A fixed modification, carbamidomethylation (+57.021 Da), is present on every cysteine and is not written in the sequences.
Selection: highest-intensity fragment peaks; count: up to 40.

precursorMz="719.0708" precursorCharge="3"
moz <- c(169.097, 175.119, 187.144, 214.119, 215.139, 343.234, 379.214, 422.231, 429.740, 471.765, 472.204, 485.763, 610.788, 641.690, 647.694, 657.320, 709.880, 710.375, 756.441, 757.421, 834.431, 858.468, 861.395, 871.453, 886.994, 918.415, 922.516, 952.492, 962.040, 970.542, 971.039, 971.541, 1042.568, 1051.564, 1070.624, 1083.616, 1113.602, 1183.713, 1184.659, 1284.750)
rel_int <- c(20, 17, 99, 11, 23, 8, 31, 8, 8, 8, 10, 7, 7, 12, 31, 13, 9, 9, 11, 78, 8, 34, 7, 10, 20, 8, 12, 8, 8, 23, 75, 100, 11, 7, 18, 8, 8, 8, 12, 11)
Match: TIPATSDGKTIVLTPEQ[Deamidated]VKR
Estimated confidence: fairly high
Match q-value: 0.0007
Organism: Ectocarpus siliculosus
Order not shown by the fragments: T1-I2, T5-K9, P15-K19
What each peak is:
169.097	PA internal
175.119	y1
187.144	a2
215.139	b2
343.234	KTI internal
379.214	y6++
429.740	y7++
472.204	PATSD internal
647.694	y18+++
757.421	y6
858.468	y7
871.453	b9
886.994	y16++
922.516	y17++
962.040	y18-H2O++
971.039	y18++
971.541	y18++ isotope
1070.624	y9
1183.713	y10
1184.659	b12
1284.750	y11

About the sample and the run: The sample originates from Ectocarpus siliculosus. The sample was digested using trypsin. Fragmentation by HCD; spectra measured on Q Exactive HF-X.